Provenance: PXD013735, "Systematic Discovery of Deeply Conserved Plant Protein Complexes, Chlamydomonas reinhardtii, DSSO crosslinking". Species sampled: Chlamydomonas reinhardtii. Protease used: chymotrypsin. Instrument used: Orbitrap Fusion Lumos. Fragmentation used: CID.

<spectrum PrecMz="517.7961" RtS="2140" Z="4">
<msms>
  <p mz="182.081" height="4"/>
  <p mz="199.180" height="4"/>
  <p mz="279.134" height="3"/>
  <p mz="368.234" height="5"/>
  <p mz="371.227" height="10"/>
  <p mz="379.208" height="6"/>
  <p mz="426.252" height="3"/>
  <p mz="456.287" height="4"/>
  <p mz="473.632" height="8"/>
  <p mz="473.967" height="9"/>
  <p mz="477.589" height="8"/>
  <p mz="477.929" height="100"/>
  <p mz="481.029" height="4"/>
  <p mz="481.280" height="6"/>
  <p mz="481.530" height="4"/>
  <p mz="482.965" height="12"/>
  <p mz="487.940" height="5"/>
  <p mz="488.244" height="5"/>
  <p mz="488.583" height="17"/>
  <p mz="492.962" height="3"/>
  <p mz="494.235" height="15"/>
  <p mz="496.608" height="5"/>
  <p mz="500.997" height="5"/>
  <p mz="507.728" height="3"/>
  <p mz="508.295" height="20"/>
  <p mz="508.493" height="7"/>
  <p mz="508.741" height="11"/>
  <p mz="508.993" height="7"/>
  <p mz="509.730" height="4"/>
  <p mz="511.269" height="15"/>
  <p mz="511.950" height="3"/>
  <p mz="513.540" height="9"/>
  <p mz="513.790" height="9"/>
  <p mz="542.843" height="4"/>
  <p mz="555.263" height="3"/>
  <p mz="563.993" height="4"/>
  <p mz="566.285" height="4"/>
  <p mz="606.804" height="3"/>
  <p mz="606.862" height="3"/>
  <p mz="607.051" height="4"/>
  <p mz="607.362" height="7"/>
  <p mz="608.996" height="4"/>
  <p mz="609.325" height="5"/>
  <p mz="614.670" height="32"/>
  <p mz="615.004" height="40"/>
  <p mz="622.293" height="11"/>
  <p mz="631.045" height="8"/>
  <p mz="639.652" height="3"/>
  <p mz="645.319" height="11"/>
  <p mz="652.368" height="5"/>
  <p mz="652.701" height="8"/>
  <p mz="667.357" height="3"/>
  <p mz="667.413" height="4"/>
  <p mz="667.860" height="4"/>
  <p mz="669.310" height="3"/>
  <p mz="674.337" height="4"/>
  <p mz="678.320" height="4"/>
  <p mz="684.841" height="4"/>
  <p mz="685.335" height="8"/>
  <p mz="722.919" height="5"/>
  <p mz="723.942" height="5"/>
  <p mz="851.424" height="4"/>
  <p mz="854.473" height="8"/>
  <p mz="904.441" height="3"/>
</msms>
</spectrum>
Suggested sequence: LISRHKELKEVLQDGRF
Est. probability: 99%
Modifications: none
Elemental formula: C92H154N28O26
Precursor mass error: -1.7 ppm
Explained intensity: 35%
From protein: Cytochrome P450 (CHLRE_01g007950v5, A0A2K3E587)
Position in protein: 41-57
Protein's organism: Chlamydomonas reinhardtii
Observed mass: 2067.155 Da
Order taken from the database: S3-H5, E7-L12, G15-F17
Interpreted peaks:
  199.180 a2
  368.234 b6^2
  371.227 int(KEL)
  379.208 y3
  482.965 b12^3
  487.940 y12^3
  494.235 y4
  513.540 prec-NH3^4
  513.790 prec-NH3^4 M+1
  563.993 b14^3
  607.362 b5
  614.670 y15^3
  615.004 y15^3 M+1
  622.293 y5
  652.368 y16^3
  652.701 y16^3 M+1
  667.357 y11^2
  667.860 y11^2 M+1
  723.942 b12^2